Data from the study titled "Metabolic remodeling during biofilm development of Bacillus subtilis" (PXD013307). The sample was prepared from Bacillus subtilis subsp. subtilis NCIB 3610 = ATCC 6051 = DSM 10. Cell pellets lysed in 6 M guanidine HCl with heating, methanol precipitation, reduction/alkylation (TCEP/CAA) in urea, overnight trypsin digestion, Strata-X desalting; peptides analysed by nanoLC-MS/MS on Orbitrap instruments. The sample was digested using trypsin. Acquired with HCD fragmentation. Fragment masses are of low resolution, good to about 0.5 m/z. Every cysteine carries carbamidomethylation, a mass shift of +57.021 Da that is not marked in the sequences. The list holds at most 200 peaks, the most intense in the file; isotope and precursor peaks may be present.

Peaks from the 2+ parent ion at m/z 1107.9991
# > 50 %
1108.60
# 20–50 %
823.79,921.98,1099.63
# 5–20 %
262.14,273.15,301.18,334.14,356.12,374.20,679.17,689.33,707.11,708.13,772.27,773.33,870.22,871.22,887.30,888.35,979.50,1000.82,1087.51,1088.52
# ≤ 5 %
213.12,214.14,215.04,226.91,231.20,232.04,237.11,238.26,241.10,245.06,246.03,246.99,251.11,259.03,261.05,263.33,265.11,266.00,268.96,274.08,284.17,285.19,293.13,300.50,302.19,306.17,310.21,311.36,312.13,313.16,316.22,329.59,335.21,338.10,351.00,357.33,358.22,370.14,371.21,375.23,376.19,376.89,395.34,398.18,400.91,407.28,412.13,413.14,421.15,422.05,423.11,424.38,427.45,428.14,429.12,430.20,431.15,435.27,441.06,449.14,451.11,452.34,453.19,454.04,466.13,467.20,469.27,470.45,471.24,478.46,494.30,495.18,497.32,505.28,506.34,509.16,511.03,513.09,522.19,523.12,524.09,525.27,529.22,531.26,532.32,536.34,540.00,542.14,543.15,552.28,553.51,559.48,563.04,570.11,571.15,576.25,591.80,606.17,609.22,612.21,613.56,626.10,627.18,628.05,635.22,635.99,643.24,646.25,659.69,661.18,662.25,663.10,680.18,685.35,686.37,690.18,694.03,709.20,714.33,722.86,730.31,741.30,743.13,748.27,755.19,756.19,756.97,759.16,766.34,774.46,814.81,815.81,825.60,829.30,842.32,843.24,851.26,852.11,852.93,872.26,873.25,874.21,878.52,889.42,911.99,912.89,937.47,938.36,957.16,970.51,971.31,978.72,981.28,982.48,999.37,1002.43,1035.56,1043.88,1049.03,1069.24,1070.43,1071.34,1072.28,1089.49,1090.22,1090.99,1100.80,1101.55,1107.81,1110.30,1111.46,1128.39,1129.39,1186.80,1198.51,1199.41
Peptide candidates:
1. EEDPVHYEESIDSYFISR (prob. 0.99)
PTMs: none | Monoisotopic mass: 2213.9753 Da | Share of listed intensity explained: 26% | Bond coverage: 12 of 17 | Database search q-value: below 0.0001 | From protein: Pulcherriminic acid synthase (cypX, O34926) | Location: 28-45 | Protein's organism: Bacillus subtilis | Measured neutral mass: 2213.984 Da
Peak annotations:
ion	m/z
b2+	259.03
y2+	262.14
b3-H2O+	356.12
b3+	374.20
y4+	522.19
y4+ M+1	523.12
a5+	542.14
b5+	570.11
a6+	679.17
y5+	685.35
y5+ M+1	686.37
b6-H2O+	689.33
b6-H2O+ M+1	690.18
b6+	707.11
y6+	772.27
y13++	823.79
a7+	842.32
b7+	870.22
b7+ M+1	871.22
y7+	887.30
b8-H2O+	981.28
b8+	999.37
y9+	1087.51
b9-H2O+	1110.30
b9+	1128.39